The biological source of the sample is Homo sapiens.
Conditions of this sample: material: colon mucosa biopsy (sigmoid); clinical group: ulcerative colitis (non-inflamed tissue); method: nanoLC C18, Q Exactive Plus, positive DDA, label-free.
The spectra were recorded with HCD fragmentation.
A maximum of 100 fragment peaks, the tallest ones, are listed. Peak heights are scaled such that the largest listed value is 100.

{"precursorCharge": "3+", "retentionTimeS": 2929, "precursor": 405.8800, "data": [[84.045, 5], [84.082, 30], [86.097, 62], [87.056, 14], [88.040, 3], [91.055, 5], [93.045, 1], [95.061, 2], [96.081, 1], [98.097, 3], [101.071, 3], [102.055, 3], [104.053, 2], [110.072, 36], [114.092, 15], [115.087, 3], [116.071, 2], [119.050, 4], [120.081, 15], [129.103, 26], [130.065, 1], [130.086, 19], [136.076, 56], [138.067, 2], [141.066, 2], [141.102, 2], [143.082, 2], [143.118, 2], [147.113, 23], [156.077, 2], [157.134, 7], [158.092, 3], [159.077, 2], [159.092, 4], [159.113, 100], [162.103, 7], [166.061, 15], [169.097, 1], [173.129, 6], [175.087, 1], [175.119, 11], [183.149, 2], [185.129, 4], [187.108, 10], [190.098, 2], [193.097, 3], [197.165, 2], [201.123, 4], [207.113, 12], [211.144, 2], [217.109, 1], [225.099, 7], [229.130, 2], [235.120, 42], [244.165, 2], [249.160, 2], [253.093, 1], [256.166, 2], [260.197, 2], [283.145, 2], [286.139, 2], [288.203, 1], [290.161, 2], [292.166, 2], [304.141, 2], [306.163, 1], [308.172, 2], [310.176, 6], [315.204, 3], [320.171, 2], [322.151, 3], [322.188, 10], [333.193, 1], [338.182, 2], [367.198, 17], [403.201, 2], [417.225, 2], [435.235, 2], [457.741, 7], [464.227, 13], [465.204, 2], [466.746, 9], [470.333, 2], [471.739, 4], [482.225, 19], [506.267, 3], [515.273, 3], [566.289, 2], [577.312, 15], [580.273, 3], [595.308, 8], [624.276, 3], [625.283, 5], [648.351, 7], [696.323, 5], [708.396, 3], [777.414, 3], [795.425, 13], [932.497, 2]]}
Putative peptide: SVPHSIIN[+0.9840]GYK (prob. 90%)
Mods: deamidation on N8 | Theoretical neutral mass: 1214.6295 Da | Mass error: -9.3 ppm | Intensity explained: 66% | Backbone bonds with an ion: 9 of 10 | Order not shown by the fragments: S1-V2
Marked peaks: 84.082 is immonium K-17, 86.097 is immonium L/I, 110.072 is immonium H, 129.103 is y1-18, 130.086 is y1-17, 136.076 is immonium Y, 147.113 is y1, 159.113 is a2, 169.097 is b2-18, 173.129 is SI-28 internal, 187.108 is b2, 201.123 is SI internal, 225.099 is HS internal, 235.120 is PH internal, 256.166 is a3, 286.139 is IN[+0.9840]G internal, 292.166 is y2-18, 304.141 is PHS-18 internal, 310.176 is y2, 320.171 is HSI-18 internal, 322.151 is PHS internal, 338.182 is HSI internal, 367.198 is y3, 435.235 is PHSI internal, 457.741 is y8-18(2+), 466.746 is y8(2+), 482.225 is y4, 506.267 is y9-18(2+), 515.273 is y9(2+), 595.308 is y5, 708.396 is y6, 777.414 is y7-18, 795.425 is y7